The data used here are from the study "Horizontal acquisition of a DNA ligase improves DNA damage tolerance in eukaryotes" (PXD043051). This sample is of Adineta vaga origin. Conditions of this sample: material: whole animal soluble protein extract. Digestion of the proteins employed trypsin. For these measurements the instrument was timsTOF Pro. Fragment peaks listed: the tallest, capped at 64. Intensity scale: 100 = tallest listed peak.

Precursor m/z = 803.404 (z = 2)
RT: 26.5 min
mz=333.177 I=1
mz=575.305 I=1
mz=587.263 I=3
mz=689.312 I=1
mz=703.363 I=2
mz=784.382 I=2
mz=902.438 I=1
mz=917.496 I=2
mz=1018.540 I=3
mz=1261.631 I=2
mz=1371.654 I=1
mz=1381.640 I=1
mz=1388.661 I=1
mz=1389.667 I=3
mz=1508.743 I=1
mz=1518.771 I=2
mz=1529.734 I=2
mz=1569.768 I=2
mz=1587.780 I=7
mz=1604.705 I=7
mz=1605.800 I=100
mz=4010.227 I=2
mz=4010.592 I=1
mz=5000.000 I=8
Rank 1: SKENETLTQELDAK
Reliability: high
PTMs: none | Formula: C66H112N18O28 | Calculated mass: 1604.7893 Da | Bonds covered: 8 of 13 | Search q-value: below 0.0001 | Neutral mass: 1604.793 Da
Peak annotations:
mz=333.177 I=1 annotation=y3
mz=575.305 I=1 annotation=y5
mz=587.263 I=3 annotation=n/a
mz=689.312 I=1 annotation=b6
mz=703.363 I=2 annotation=y6
mz=784.382 I=2 annotation=b7-H2O
mz=902.438 I=1 annotation=n/a
mz=917.496 I=2 annotation=y8
mz=1018.540 I=3 annotation=y9
mz=1261.631 I=2 annotation=y11
mz=1371.654 I=1 annotation=n/a
mz=1381.640 I=1 annotation=n/a
mz=1388.661 I=1 annotation=b12
mz=1389.667 I=3 annotation=n/a
mz=1508.743 I=1 annotation=n/a
mz=1518.771 I=2 annotation=y13
mz=1529.734 I=2 annotation=n/a
mz=1569.768 I=2 annotation=n/a
mz=1587.780 I=7 annotation=n/a
mz=1604.705 I=7 annotation=n/a
mz=1605.800 I=100 annotation=parent
mz=4010.227 I=2 annotation=n/a
mz=4010.592 I=1 annotation=n/a
mz=5000.000 I=8 annotation=n/a